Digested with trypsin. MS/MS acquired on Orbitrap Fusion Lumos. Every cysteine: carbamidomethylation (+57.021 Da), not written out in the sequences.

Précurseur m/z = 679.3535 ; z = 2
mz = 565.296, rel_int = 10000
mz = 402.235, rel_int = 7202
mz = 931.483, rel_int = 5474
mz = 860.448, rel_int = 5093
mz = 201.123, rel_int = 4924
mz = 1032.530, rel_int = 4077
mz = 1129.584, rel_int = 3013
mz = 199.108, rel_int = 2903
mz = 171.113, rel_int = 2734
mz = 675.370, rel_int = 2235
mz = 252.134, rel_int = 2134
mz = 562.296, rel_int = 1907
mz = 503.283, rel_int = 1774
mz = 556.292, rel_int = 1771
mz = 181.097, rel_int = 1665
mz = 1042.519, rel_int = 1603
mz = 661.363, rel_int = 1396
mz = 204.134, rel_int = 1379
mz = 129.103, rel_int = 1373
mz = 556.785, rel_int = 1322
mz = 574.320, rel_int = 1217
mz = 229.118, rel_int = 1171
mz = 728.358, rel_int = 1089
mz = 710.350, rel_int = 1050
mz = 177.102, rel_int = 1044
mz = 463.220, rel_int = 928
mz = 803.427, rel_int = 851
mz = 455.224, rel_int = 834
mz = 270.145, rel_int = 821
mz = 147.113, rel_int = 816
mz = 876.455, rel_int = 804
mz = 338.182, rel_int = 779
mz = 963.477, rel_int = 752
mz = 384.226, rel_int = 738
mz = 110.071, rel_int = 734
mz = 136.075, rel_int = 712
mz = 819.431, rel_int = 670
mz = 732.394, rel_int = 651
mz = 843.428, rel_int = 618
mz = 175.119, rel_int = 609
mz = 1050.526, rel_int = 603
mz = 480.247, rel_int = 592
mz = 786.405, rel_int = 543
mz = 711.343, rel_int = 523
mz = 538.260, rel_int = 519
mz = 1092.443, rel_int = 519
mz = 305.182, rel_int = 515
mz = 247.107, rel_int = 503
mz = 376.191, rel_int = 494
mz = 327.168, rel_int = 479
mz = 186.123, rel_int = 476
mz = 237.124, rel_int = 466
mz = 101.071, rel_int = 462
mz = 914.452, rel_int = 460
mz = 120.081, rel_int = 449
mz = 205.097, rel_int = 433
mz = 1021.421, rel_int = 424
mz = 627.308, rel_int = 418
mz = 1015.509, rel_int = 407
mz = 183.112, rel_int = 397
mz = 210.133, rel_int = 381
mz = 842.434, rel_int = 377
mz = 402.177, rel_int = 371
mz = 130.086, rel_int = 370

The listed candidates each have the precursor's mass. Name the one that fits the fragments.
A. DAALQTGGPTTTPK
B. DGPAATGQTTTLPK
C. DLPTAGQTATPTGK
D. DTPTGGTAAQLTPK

Answer C: DLPTAGQTATPTGK.

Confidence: 99%
Peak identities: 147.11 y1, 204.13 y2, 305.18 y3, 402.24 y4, 503.28 y5, 574.32 y6, 675.37 y7, 803.43 y8, 860.45 y9, 931.48 y10, 1032.53 y11, 1129.58 y12, 565.30 y12(2+), 229.12 b2, 129.10 y1-H2O, 130.09 y1-NH3, 186.12 y2-H2O, 384.23 y4-H2O, 786.41 y8-NH3, 842.43 y9-H2O, 843.43 y9-NH3, 914.45 y10-NH3, 1015.51 y11-NH3, 556.29 y12-H2O(2+), 556.79 y12-NH3(2+), 480.25 b5-H2O, 201.12 a2, 171.11 internal-PT-CO, 181.10 internal-PT-H2O, 199.11 internal-PT, 252.13 internal-PTA-H2O, 270.15 internal-PTA, 327.17 internal-PTAG, 455.22 internal-PTAGQ, 101.07 Imm-Q